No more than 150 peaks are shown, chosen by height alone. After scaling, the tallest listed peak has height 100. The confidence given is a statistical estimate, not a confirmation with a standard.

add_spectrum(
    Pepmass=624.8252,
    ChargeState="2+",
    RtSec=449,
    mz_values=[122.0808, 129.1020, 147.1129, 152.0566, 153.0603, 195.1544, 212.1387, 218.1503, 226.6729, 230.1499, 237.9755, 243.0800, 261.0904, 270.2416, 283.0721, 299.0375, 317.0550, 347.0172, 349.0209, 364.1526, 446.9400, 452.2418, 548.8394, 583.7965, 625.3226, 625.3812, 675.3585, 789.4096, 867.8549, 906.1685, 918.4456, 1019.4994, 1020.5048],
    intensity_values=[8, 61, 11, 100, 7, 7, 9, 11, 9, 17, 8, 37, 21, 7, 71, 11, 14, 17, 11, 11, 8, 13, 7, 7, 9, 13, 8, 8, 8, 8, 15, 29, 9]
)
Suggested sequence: TKTENSGEALAK (0.99)
Modifications: none | Elemental formula: C51H89N15O21 | Calculated monoisotopic mass: 1247.6357 Da | Precursor mass error: +0.1 ppm | Explained intensity: 29% | Backbone bonds with an ion: 5 of 11 | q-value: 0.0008 | From protein: Thymocyte nuclear protein 1 (THYN1, Q9P016) | Residues: 23-34 | Taxon: Homo sapiens | Residues the ladder does not order: T1-K2, N5-L10
What each peak is: 147.1129 [y(1)], 218.1503 [y(2)], 789.4096 [y(8)], 918.4456 [y(9)], 1019.4994 [y(10)], 230.1499 [b(2)], 129.1020 [y(1)-H2O], 212.1387 [b(2)-H2O], 1020.5048 [y(10) isotope]

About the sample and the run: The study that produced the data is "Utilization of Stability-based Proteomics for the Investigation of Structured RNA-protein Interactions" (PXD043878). Organism of origin: Homo sapiens. Conditions of this sample: strain: LNCaP; material: nuclear lysate. Digestion enzyme: trypsin. Tandem mass spectra were obtained on Orbitrap Exploris 480 by means of HCD fragmentation.